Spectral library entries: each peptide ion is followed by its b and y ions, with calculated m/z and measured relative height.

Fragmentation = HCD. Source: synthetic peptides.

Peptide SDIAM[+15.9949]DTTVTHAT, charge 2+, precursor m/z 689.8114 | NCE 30
(120.066, 30) "y1+"
(191.103, 70) "y2+"
(203.066, 110) "b2+"
(316.150, 720) "b3+"
(328.162, 640) "y3+"
(387.187, 330) "b4+"
(429.209, 810) "y4+"
(496.721, 240) "y9++"
(528.278, 330) "y5+"
(532.240, 180) "y10++"
(534.223, 130) "b5+"
(594.764, 170) "b11++"
(629.325, 530) "y6+"
(630.282, 170) "b12++"
(649.250, 100) "b6+"
(730.373, 480) "y7+"
(750.297, 70) "b7+"
(845.400, 1000) "y8+"
(851.345, 60) "b8+"
(992.435, 600) "y9+"
(1063.472, 340) "y10+"

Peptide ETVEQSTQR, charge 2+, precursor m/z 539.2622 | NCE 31
(175.119, 120) "y1+"
(231.098, 150) "b2+"
(303.178, 80) "y2+"
(330.166, 50) "b3+"
(404.225, 180) "y3+"
(491.257, 640) "y4+"
(619.316, 780) "y5+"
(748.358, 1000) "y6+"
(847.427, 540) "y7+"

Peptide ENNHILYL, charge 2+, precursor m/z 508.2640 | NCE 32
(132.102, 760) "y1+"
(295.165, 630) "y2+"
(304.643, 40) "b5++"
(495.195, 820) "b4+"
(608.279, 1000) "b5+"
(721.363, 950) "b6+"
(884.426, 180) "b7+"

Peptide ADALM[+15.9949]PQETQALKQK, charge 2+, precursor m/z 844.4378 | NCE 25
(258.108, 120) "b3+"
(275.171, 80) "y2+"
(371.193, 160) "b4+"
(403.266, 80) "y3+"
(516.350, 40) "y4+"
(518.228, 320) "b5+"
(585.828, 80) "y10++"
(659.345, 200) "y11++"
(715.887, 80) "y12++"
(751.406, 240) "y13++"
(816.494, 40) "y7+"
(1170.648, 1000) "y10+"
(1317.683, 80) "y11+"

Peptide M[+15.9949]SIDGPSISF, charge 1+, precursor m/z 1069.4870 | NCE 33
(166.086, 30) "y1+"
(235.075, 620) "b2+"
(253.118, 210) "y2+"
(348.159, 1000) "b3+"
(366.202, 100) "y3+"
(453.234, 30) "y4+"
(463.186, 680) "b4+"
(520.207, 280) "b5+"
(550.287, 930) "y5+"
(607.309, 410) "y6+"
(617.260, 150) "b6+"
(704.292, 270) "b7+"
(722.336, 130) "y7+"
(817.376, 180) "b8+"
(835.420, 50) "y8+"
(904.408, 70) "b9+"

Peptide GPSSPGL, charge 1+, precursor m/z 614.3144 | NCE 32
(155.081, 180) "b2+"
(189.123, 20) "y2+"
(242.114, 40) "b3+"
(286.176, 1000) "y3+"
(329.146, 80) "b4+"
(373.208, 120) "y4+"
(426.198, 20) "b5+"
(483.220, 20) "b6+"
(557.293, 20) "y6+"

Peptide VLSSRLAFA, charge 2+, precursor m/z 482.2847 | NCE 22
(213.160, 330) "b2+"
(237.123, 150) "y2+"
(300.192, 20) "b3+"
(308.160, 10) "y3+"
(364.227, 30) "b7++"
(432.751, 30) "y8++"
(437.761, 80) "b8++"
(543.325, 20) "b5+"
(656.409, 30) "b6+"
(664.378, 50) "y6+"
(727.446, 210) "b7+"
(751.410, 1000) "y7+"
(864.494, 100) "y8+"
(874.515, 40) "b8+"

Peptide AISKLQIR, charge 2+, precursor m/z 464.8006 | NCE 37
(175.119, 260) "y1+"
(185.128, 160) "b2+"
(288.203, 60) "y2+"
(329.224, 100) "y5++"
(372.740, 80) "y6++"
(416.262, 150) "y3+"
(429.282, 10) "y7++"
(513.340, 20) "b5+"
(529.346, 540) "y4+"
(657.441, 170) "y5+"
(744.473, 1000) "y6+"
(857.557, 20) "y7+"